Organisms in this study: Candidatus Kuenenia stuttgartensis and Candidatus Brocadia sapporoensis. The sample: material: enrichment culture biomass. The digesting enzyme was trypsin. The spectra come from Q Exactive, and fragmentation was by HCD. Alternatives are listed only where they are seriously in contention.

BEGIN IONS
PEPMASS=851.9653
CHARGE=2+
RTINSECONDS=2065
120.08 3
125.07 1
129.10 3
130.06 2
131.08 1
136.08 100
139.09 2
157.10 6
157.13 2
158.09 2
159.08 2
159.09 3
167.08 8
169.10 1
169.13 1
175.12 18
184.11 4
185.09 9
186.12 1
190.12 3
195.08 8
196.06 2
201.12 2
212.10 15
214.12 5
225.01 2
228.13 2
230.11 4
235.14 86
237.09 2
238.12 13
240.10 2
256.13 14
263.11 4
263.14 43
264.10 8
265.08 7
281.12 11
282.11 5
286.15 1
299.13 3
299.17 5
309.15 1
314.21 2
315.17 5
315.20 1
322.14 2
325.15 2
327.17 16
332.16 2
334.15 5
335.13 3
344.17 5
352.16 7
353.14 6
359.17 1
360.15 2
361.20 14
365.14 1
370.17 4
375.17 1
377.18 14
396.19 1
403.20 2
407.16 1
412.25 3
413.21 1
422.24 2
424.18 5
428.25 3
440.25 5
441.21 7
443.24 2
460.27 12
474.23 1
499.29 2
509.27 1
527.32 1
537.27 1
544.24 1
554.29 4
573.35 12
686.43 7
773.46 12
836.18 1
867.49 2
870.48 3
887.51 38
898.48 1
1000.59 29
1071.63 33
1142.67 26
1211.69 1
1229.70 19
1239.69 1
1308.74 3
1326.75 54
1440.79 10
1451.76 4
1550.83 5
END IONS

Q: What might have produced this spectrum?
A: YVNPSAAINSLLVWR
Reliability: 99%

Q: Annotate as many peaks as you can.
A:
y1	175.12
y2	361.20
y3	460.27
y4	573.35
y5	686.43
y6	773.46
y7	887.51
y8	1000.59
y9	1071.63
y10	1142.67
y11	1229.70
y12	1326.75
y13	1440.79
b2	263.14
b3	377.18
b4	474.23
y1-17	158.09
y2-17	344.17
y3-17	443.24
y7-17	870.48
y11-18	1211.69
y12-18	1308.74
b3-18	359.17
b3-17	360.15
b5-17	544.24
a2	235.14
internal SA-28	131.08
internal PS-28	157.10
internal SA	159.08
internal PS-18	167.08
internal NP-28	184.11
internal PS	185.09
internal VN-28	186.12
internal SL	201.12
internal NP	212.10
internal VN	214.12
internal IN	228.13
internal SAA	230.11
internal PSA-18	238.12
internal PSA	256.13
internal NPS-18	281.12
internal VW	286.15
internal NPS	299.13
internal AIN	299.17
internal SLL	314.21
internal INS	315.17
internal PSAA	327.17
internal NPSA	370.17
internal INSL	428.25
internal PSAAI	440.25
internal PSAAIN	554.29
Imm-Y	136.08
Imm-W	159.09

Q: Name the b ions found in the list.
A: b2, b3 and b4.

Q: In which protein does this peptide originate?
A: Hydrazine synthase subunit alpha (kuste2861, Q1Q0T2, Kuenenia stuttgartiensis), residues 734 to 748.

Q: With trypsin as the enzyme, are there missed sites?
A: No.